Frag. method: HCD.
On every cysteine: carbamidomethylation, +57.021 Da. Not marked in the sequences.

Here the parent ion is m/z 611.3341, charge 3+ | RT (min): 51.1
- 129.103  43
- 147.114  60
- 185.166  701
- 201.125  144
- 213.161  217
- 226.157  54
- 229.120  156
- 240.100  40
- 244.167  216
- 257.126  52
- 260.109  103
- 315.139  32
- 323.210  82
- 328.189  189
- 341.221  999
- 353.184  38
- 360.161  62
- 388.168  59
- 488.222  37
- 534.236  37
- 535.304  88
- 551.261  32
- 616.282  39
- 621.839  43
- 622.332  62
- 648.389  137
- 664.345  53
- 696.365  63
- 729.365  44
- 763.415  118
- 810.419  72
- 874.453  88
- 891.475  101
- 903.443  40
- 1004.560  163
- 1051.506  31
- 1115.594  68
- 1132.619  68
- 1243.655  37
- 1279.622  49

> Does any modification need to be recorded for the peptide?
No, nothing to report.

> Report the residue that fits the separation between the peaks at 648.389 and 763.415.
The gap is 115.026, which matches aspartate (D), residue mass 115.027.

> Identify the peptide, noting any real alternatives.
VLDLMQQLQDLGHPPK
Probability correct: 99%

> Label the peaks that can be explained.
{"y3": 341.221, "a2": 185.166, "b2": 213.161, "y2": 244.167, "b3": 328.189, "y9": 1004.560, "int LD": 229.120, "int LD-CO": 201.125, "y6": 648.389, "y7": 763.415, "int MQ": 260.109, "y8": 891.475, "y5": 535.304, "y8-NH3": 874.453, "y3-H2O": 323.210, "y14^2": 810.419, "y10-NH3": 1115.594, "y10": 1132.619, "y12^2": 696.365, "int DLM": 360.161, "y11-NH3^2": 622.332, "y1": 147.114, "int MQQ": 388.168, "y2-H2O": 226.157, "int QQ": 257.126, "y1-H2O": 129.103, "y11-H2O^2": 621.839, "int DLMQ": 488.222, "y11-NH3": 1243.655}